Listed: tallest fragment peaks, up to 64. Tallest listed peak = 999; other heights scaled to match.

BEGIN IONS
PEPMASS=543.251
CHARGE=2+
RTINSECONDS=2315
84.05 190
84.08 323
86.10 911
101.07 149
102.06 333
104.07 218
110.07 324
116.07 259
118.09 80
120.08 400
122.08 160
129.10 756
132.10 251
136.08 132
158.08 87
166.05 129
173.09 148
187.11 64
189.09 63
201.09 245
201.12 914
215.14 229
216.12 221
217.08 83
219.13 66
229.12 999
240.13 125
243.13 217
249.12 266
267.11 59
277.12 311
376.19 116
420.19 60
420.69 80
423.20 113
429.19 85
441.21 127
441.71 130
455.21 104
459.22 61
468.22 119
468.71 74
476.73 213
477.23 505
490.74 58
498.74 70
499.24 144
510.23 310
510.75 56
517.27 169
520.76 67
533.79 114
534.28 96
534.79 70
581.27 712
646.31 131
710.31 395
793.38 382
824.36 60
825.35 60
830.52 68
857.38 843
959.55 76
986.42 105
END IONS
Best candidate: VEFEASTRM[+15.9949] (0.99)
Modified residues: oxidation on M9 | Intensity explained: 44% | Cleavages seen: 7 of 8 | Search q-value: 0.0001 | Protein match: Mitochondrial import receptor subunit TOM40 homolog (TOMM40, O96008) | Protein positions: 286-294 | Protein's organism: Homo sapiens | Observed mass: 1084.487 Da
Peak identities:
84.05 Imm-E-H2O
102.06 Imm-E
120.08 Imm-F
166.05 y1
201.12 a2
229.12 b2
376.19 b3
420.19 y7-H2O^2+
423.20 y3
429.19 y7^2+
510.23 y4
517.27 y5-CH4SO
581.27 y5
646.31 y6-CH4SO
710.31 y6
793.38 y7-CH4SO
857.38 y7
986.42 y8

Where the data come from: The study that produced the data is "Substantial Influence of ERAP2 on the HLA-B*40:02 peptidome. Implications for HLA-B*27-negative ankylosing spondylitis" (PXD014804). The analysed material came from Homo sapiens. Experimental condition: strain: HMy2.C1R transfected with HLA-B*40:02; material: B lymphoblastoid cells; extract: HLA class I-bound peptides (W6/32 immunoaffinity, acid elution). The peptides under study were measured in the absence of a protease digestion step. MS/MS on Q Exactive, fragmentation by HCD.